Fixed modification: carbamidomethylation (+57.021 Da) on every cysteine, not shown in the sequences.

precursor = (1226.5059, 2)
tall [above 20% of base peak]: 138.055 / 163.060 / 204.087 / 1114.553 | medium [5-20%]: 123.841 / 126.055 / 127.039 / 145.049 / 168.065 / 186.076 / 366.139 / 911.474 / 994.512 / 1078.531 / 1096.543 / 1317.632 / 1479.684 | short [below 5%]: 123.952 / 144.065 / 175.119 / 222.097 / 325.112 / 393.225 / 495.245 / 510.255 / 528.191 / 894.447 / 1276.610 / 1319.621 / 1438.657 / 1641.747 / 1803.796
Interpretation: N(+1540.53)GSLFAFR (highly likely)
Molecular formula: C100H158N14O56; Theoretical neutral mass: 2450.9946 Da; Share of listed intensity explained: 73%; Bond coverage: 2 of 7; Protein match: Vitronectin (VTN, P04004); Residues: 169-176; Taxon: Homo sapiens; Neutral mass: 2450.997 Da
Fragment ions: [(1114.553, "Y1"), (204.087, "ox HexNAc"), (138.055, "ox HexNAc fragment"), (168.065, "ox HexNAc-2H2O"), (911.474, "Y0"), (1317.632, "Y2"), (186.076, "ox HexNAc-H2O"), (366.139, "ox HexHexNAc"), (1479.684, "Y3"), (1803.796, "Y5"), (1641.747, "Y4"), (144.065, "ox HexNAc fragment"), (528.191, "ox Hex2HexNAc"), (175.119, "y1"), (393.225, "y3")]

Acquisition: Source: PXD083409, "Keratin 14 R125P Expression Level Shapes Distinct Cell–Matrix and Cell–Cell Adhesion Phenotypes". Source species: Homo sapiens. Cells grown 72 h, crosslinked with DTBP, lysed in RIPA, cell bodies washed off, adhesion complexes scraped, acetone-precipitated, in-gel trypsin digested; nanoLC-MS/MS (UltiMate 3000, Q Exactive HF, 60 min gradient), Mascot/Scaffold spectral counting. The sample: material: integrin adhesion complexes from keratinocytes; time: 72 h culture; extract: DTBP-crosslinked integrin adhesion complex isolation, in-gel trypsin digestion. Proteolysis was carried out with trypsin. Data were collected on Q Exactive HF.